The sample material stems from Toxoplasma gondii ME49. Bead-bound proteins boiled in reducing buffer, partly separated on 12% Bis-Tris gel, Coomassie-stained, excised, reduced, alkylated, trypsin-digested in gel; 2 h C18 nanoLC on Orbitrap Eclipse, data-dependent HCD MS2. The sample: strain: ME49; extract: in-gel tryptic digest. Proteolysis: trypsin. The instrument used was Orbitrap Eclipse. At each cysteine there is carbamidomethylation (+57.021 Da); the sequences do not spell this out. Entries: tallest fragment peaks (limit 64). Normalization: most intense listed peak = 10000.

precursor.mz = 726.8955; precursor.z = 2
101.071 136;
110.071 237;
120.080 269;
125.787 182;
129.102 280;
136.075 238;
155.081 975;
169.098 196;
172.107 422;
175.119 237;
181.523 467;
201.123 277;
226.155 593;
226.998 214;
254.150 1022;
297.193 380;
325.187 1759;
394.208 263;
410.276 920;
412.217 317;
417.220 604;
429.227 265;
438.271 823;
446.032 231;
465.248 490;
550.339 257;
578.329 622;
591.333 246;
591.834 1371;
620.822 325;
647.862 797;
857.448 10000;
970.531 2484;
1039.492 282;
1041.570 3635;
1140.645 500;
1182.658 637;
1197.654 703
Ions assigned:
155.081	internal-PG
175.119	y1
254.150	internal-PGV
325.187	internal-PGVA
394.208	b5-H2O
412.217	b5
417.220	y5
429.227	y9^2+
438.271	internal-PGVAL
465.248	b6-H2O
578.329	b7-H2O
647.862	y14^2+
857.448	y9
970.531	y10
1041.570	y11
1140.645	y12
1197.654	y13
Best match: GTPGVALPTLEGAGGR (confidence 99%)
Modified residues: none; Chemical formula: C62H105N19O21; Calculated monoisotopic mass: 1451.7732 Da; Intensity explained: 76%; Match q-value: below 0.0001; Protein: AP2 domain transcription factor AP2X-7 (AP2X7, S8GDK2); Species: Toxoplasma gondii; Residues whose order the peaks leave open: G1-T2, P8-E11, G12-G15